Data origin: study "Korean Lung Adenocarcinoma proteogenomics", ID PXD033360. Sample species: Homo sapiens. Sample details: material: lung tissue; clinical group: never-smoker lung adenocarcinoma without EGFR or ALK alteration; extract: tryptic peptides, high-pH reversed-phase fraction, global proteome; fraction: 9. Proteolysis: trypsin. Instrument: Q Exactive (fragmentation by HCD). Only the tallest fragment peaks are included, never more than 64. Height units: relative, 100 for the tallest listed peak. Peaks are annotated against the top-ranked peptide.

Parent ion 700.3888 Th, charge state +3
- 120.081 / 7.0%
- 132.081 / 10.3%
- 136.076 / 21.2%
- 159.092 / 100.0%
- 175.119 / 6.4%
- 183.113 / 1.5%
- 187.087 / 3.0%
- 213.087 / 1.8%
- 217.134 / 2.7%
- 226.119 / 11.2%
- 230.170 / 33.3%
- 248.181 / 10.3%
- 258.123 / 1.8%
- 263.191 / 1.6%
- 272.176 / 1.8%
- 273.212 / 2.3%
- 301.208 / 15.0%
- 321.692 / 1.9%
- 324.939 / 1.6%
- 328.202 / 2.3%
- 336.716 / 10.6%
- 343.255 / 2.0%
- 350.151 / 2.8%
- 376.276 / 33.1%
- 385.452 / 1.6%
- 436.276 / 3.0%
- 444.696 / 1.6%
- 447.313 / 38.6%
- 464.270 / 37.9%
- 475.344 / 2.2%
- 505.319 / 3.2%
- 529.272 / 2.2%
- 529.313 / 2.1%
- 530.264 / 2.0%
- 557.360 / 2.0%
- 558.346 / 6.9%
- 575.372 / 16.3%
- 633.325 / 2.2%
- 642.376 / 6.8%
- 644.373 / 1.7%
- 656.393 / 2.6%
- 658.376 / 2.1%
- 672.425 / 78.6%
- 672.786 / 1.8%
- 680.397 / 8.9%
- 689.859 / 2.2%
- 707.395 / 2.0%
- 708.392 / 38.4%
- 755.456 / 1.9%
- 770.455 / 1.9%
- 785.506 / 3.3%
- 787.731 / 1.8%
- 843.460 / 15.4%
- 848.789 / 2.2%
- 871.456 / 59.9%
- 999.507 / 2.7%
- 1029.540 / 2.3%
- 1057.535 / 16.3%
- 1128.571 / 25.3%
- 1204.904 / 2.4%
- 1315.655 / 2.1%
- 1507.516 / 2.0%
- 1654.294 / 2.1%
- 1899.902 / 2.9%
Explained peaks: 376.276 is y1, 447.313 is y2, 575.372 is y3, 672.425 is y4, 336.716 is y4++, 785.506 is y5, 301.208 is b1, 464.270 is b2, 708.392 is b4, 871.456 is b5, 1057.535 is b6, 1128.571 is b7, 557.360 is y3-H2O, 558.346 is y3-NH3, 328.202 is y4-NH3++, 273.212 is a1, 436.276 is a2, 680.397 is a4, 843.460 is a5, 1029.540 is a6, 226.119 is int PQ, 258.123 is int WA, 350.151 is int YW, 120.081 is imm(F), 136.076 is imm(Y), 159.092 is imm(W), 230.170 is whole tag
Best match: (tmt)-AYPFYWAWLPQAK(tmt), 99%
Modified residues: a TMT 6/10/11-plex tag on the N-terminus and a TMT 6/10/11-plex tag on K13
Molecular formula: C101[13C]8H149N19[15N]2O21
Monoisotopic mass: 2098.1446 Da
Precursor error: -0.0 ppm
Share of listed intensity explained: 85%
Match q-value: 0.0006
Neutral mass: 2098.145 Da